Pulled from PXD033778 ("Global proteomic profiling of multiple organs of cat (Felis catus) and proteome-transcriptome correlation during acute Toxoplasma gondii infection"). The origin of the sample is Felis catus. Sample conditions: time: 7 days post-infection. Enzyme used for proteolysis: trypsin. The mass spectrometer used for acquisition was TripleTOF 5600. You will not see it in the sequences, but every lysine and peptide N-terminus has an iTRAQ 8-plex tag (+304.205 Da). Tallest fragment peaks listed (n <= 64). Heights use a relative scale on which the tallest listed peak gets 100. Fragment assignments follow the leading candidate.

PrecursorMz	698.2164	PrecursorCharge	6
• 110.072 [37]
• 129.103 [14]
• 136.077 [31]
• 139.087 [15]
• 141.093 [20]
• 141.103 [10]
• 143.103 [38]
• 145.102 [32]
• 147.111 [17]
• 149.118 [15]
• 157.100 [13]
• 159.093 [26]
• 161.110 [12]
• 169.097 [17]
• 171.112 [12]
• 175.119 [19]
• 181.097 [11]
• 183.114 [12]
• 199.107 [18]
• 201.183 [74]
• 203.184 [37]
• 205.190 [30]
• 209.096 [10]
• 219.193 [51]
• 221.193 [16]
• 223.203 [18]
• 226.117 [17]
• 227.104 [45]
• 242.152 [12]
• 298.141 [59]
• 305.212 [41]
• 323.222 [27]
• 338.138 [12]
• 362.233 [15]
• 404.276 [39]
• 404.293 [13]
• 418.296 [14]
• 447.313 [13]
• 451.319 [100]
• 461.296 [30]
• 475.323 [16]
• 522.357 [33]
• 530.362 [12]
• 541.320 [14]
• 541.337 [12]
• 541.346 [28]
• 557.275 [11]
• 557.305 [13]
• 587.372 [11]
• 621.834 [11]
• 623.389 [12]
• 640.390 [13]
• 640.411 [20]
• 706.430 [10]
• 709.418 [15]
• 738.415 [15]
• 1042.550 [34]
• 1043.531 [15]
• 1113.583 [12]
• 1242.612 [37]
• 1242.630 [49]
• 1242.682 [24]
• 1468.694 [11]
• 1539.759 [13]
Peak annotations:
y1 +K	451.319
y2 +A	522.357
b1 +V	404.276
b2 +H	541.337
b3 +V	640.411
b7	1042.550
b8 +A	1113.583
b8 2+	557.305
b9 +E	1242.630
b12 +PEA	1539.759
b4-H2O	709.418
internal PAG	226.117
internal AEP	298.141
Imm-H	110.072
cleaved tag	305.212
Assignment: VHVSEEGAEPEAMLQVLGPKPTLPAGAEDTAK
ID confidence: probable, 90%
Mods: only the fixed ones; Monoisotopic mass: 4183.2603 Da; Bond coverage: 9 of 31; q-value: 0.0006; From protein: Gelsolin (GSN, A0ABI7X3H6); Taxon: Felis catus; Observed mass: 4183.255 Da; Order not fixed by the main ion series: S4-G7, P10-A12, M13-T30